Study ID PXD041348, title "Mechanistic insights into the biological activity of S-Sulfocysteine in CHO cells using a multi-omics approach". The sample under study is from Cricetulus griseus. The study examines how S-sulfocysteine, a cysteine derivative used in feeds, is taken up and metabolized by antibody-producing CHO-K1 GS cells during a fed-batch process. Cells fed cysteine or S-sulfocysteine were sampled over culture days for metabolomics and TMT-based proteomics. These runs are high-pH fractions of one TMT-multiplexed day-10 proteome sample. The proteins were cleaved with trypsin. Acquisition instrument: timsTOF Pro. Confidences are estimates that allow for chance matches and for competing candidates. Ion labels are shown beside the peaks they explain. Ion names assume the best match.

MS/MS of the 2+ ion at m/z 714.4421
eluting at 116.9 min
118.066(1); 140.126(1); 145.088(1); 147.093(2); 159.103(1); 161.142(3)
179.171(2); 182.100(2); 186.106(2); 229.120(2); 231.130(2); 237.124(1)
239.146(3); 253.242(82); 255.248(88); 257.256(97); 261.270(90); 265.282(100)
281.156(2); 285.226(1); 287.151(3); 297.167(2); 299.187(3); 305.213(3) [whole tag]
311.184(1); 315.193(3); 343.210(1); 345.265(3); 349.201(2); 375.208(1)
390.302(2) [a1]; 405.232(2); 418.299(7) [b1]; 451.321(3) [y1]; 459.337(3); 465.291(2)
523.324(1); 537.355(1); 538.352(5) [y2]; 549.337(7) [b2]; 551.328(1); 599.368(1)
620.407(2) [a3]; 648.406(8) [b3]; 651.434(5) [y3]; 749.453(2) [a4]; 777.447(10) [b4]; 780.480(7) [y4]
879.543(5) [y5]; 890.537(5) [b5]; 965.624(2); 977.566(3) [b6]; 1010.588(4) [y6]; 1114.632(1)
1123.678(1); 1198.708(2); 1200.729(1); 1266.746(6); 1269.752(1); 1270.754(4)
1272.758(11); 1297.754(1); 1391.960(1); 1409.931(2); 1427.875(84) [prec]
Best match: [TMTpro]-LMVELSK[TMTpro]
Estimated confidence: 0.90
Calculated mass: 1426.8715 Da | Explained intensity: 23% | Bond coverage: 6 of 6 | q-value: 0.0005 | Residues the ladder does not order: none